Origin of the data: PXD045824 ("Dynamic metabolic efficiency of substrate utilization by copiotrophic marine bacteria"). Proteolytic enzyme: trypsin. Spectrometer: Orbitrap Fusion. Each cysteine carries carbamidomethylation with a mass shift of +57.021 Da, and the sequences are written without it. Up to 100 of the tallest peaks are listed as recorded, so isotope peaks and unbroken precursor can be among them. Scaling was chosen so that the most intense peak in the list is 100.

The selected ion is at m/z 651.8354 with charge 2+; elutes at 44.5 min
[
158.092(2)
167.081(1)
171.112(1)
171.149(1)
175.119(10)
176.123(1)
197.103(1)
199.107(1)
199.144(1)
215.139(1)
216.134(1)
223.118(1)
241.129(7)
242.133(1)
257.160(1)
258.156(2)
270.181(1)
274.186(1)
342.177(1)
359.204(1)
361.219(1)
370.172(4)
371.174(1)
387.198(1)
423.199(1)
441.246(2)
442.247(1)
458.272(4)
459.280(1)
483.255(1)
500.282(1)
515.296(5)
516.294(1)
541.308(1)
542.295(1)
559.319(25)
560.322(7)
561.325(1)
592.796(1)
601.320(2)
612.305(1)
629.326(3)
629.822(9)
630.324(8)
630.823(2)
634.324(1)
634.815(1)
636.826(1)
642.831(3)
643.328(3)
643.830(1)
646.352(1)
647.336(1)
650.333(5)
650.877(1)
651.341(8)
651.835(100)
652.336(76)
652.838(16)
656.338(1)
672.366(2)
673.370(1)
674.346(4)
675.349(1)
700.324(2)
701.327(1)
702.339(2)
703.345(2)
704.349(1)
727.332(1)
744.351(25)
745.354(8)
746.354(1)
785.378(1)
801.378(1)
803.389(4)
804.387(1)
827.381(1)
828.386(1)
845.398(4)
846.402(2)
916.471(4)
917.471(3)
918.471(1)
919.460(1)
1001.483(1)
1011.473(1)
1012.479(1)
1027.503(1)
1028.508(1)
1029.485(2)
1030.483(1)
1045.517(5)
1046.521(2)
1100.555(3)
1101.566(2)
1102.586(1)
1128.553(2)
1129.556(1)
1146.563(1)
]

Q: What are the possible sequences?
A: {"TRELEDTPSVR": "99%"}

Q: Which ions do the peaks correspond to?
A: 158.092 y1-17, 171.112 int TP-28, 175.119 y1, 176.123 y1 isotope, 199.107 int TP, 241.129 b2-17, 242.133 b2-17 isotope, 257.160 y2-17, 258.156 b2, 274.186 y2, 359.204 a3, 361.219 y3, 370.172 b3-17, 371.174 b3-17 isotope, 387.198 b3, 423.199 b7(2+), 441.246 y4-17, 442.247 y4-17 isotope, 458.272 y4, 459.280 y4 isotope, 483.255 b4-17, 500.282 b4, 541.308 y5-18, 542.295 y5-17, 559.319 y5, 560.322 y5 isotope, 561.325 y5 2nd isotope, 592.796 y10-17(2+), 629.326 b5, 642.831 precursor-18(2+), 643.328 precursor-18(2+) isotope, 643.830 precursor-18(2+) 2nd isotope, 651.835 precursor(2+), 652.336 precursor(2+) isotope, 652.838 precursor(2+) 2nd isotope, 656.338 y6-18, 674.346 y6, 675.349 y6 isotope, 727.332 b6-17, 744.351 b6, 745.354 b6 isotope, 746.354 b6 2nd isotope, 785.378 y7-18, 803.389 y7, 804.387 y7 isotope, 827.381 b7-18, 828.386 b7-18 isotope, 845.398 b7, 846.402 b7 isotope, 916.471 y8, 917.471 y8 isotope, 918.471 y8 2nd isotope, 1001.483 a9, 1011.473 b9-18, 1012.479 b9-18 isotope, 1027.503 y9-18, 1028.508 y9-18 isotope, 1029.485 b9, 1030.483 b9 isotope, 1045.517 y9, 1046.521 y9 isotope, 1100.555 a10, 1101.566 a10 isotope, 1128.553 b10, 1129.556 b10 isotope

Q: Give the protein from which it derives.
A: Large ribosomal subunit protein uL30 (rpmD, Q5LW40, Ruegeria pomeroyi), residues 35 to 45.

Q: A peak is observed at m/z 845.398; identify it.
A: What appears at m/z 845.398 is b7, namely the first 7 residues (TRELEDT), charge 1+.

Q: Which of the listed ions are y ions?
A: y1, y2, y3, y4, y5, y6, y7, y8 and y9.